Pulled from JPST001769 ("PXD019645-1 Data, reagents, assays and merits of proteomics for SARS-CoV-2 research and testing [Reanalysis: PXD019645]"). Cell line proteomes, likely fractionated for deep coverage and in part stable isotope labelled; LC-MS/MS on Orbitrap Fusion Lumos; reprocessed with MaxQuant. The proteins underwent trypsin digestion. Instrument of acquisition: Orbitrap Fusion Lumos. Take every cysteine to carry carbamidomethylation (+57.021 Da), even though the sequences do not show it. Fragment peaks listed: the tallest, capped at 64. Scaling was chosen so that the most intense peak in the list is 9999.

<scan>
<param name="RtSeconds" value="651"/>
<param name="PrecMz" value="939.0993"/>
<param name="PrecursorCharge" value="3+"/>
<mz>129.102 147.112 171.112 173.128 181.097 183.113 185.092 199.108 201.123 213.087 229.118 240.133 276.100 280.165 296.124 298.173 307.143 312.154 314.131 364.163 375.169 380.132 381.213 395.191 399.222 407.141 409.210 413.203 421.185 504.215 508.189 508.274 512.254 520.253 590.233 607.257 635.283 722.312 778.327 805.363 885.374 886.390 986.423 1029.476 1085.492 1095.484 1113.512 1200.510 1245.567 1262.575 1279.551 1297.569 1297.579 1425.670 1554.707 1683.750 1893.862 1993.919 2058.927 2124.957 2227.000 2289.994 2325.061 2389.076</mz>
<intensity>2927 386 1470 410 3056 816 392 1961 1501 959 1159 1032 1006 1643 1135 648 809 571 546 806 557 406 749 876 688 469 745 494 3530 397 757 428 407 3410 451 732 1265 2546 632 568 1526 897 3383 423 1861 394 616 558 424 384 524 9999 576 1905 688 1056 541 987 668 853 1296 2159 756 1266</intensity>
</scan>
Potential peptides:
1. IDPTVTMM(ox)QVEEKPDVTYSDVGGCK (80%)
2. IDPTVTM(ox)MQVEEKPDVTYSDVGGCK (15%)
Precursor neutral mass: 2814.276 Da
Ions assigned for the leading candidate:
y1 +K: 147.112
y2 +C: 307.143
y3 +G: 364.163
y4 +G: 421.185
y5 +V: 520.253
y6 +D: 635.283
y7 +S: 722.312
y8 +Y: 885.374
y9 +T: 986.423
y10 +V: 1085.492
y11 +D: 1200.510
y12 +P: 1297.569
y13 +K: 1425.670
y14 +E: 1554.707
y15 +E: 1683.750
y20: 2289.994
y21 +V: 2389.076
y22++ +T: 1245.567
b2 +ID: 229.118
y1-H2O: 129.102
y12-H2O: 1279.551
y17-NH3: 1893.862
y18-CH4SO: 1993.919
y19-CH4SO: 2124.957
y21-CH4SO: 2325.061
b4-H2O: 409.210
b5-H2O: 508.274
a2: 201.123
a3: 298.173
int. PT-CO: 171.112
int. PT-H2O: 181.097
int. DP-CO: 185.092
int. PT: 199.108
int. DP: 213.087
int. M(ox)Q: 276.100
int. DPT-H2O: 296.124
int. PDV: 312.154
int. DPT: 314.131
int. M(ox)QV: 375.169
int. TMM(ox): 380.132
int. PTVT: 399.222
int. MM(ox)Q: 407.141
int. DPTV: 413.203
int. TMM(ox)Q: 508.189